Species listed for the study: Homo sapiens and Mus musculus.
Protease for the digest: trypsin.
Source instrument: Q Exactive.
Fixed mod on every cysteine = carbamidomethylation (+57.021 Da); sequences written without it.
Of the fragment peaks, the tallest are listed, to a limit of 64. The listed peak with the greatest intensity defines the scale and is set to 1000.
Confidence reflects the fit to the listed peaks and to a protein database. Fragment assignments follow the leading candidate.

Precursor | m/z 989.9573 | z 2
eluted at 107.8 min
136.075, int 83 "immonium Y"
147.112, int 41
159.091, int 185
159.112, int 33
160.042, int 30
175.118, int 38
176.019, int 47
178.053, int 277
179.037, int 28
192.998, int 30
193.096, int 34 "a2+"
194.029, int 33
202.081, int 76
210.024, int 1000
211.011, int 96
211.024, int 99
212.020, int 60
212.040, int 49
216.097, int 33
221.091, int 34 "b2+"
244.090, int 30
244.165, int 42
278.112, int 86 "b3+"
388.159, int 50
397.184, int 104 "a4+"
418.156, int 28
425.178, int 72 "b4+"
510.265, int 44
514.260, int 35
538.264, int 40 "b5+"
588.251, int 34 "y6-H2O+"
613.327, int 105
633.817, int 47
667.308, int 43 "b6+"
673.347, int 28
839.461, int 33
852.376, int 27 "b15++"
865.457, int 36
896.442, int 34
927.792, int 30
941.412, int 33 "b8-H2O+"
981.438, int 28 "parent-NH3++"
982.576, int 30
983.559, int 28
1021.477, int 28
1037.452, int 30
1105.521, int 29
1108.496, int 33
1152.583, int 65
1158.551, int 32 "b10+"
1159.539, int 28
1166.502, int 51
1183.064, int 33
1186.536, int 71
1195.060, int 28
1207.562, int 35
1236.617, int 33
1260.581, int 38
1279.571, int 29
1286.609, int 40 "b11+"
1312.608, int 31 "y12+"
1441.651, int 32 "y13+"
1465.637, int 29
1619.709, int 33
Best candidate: GYGFIEYEKAQSSQDAVS
Probability: 90%
Calculated mass: 1977.8956 Da | Precursor error: +2.2 ppm | Intensity explained: 18% | Precursor neutral mass: 1977.900 Da | Termini: one end was not made by the enzyme | Stretches of unproven order: G1-Y2, Y7-A10, S12-D15, A16-S18